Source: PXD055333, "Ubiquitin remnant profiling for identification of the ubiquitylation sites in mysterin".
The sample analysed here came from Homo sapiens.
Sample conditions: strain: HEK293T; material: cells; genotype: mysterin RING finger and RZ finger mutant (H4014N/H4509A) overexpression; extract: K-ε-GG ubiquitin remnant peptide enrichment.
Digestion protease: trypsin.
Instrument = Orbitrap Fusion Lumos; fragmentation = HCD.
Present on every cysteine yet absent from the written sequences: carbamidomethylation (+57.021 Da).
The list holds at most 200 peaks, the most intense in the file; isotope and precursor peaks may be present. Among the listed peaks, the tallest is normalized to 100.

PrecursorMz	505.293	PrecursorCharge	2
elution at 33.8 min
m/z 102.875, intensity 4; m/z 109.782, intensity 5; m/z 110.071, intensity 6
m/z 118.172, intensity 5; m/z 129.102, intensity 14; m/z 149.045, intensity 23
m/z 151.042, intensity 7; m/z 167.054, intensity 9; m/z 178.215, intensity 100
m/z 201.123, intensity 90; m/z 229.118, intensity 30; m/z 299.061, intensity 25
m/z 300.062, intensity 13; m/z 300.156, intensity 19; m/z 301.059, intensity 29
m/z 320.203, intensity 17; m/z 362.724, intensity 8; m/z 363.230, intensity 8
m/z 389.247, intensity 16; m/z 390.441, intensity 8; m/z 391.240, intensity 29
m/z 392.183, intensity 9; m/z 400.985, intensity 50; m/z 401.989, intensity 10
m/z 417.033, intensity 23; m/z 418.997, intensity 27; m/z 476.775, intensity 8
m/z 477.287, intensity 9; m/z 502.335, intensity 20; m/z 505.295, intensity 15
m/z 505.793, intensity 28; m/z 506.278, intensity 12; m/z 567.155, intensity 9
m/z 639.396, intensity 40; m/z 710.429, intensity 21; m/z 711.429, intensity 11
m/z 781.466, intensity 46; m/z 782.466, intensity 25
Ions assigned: 110.071 -> immonium H; 129.102 -> y1-H2O; 201.123 -> a2; 229.118 -> b2; 300.156 -> b3; 320.203 -> y4++; 389.247 -> y2; 391.240 -> y6++; 502.335 -> y3; 505.295 -> prec++; 639.396 -> y4; 710.429 -> y5; 711.429 -> y5 iso1; 781.466 -> y6; 782.466 -> y6 iso1
Ranked matches:
1) DIAAHIK[GG]K [95%]
2) DIAAHIKK[GG] [5%]
The site of the modification is ambiguous.
Mods: a diglycine remnant of ubiquitin on K7 | Chemical formula: C44H76N14O13 | Calculated monoisotopic mass: 1008.5716 Da | Explained intensity: 48% | Bonds covered: 5 of 7 | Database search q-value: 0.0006 | Protein match: Dynein light chain 1, cytoplasmic (DYNLL1, P63167) | Location: 37-44 | Species: Homo sapiens | Observed mass: 1008.571 Da